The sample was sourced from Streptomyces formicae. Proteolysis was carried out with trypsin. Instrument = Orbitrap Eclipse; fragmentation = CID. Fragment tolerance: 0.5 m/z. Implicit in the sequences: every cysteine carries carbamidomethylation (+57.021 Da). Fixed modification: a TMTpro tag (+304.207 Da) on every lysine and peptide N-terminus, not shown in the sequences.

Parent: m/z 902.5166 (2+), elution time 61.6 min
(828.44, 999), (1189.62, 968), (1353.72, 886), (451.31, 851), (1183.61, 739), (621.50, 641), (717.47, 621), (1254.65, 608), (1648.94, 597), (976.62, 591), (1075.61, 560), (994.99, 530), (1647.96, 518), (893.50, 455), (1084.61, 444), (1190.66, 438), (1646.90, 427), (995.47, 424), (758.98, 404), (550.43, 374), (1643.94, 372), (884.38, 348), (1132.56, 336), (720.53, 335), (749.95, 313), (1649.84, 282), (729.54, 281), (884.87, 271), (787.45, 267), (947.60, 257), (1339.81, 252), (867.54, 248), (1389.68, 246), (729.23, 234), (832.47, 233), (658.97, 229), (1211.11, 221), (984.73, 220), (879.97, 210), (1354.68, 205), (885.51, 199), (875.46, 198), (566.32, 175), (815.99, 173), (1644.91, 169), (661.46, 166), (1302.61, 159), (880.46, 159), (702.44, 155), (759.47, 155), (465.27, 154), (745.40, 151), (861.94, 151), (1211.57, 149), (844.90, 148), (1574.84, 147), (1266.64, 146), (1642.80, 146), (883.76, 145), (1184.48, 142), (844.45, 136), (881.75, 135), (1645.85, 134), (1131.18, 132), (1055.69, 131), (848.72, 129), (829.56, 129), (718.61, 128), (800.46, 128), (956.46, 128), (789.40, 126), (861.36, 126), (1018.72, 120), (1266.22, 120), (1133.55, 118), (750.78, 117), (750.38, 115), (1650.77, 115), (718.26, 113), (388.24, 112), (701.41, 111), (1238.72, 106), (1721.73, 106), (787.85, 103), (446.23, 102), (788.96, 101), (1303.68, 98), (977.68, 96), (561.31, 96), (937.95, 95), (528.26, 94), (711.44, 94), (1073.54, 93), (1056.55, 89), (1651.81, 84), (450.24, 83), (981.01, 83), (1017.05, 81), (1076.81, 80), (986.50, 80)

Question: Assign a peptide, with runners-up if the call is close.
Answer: CTYVAGQVAVK - 98%

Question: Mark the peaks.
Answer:
451.31 → y1
465.27 → b1
550.43 → y2
566.32 → b2
621.50 → y3
701.41 → a3
702.44 → y4-H2O
711.44 → b3-H2O
720.53 → y4
729.23 → b3
800.46 → a4
828.44 → b4
829.56 → b4 iso1
893.50 → p-H2O++
956.46 → b6
976.62 → y7
977.68 → y7 iso1
1075.61 → y8
1076.81 → y8 iso1
1084.61 → b7
1183.61 → b8
1184.48 → b8 iso1
1238.72 → y9
1254.65 → b9
1339.81 → y10
1353.72 → b10
1354.68 → b10 iso1

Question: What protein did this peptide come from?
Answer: GmrSD restriction endonucleases C-terminal domain-containing protein (KY5_3305c, A0A291QA12), residues 189 to 199.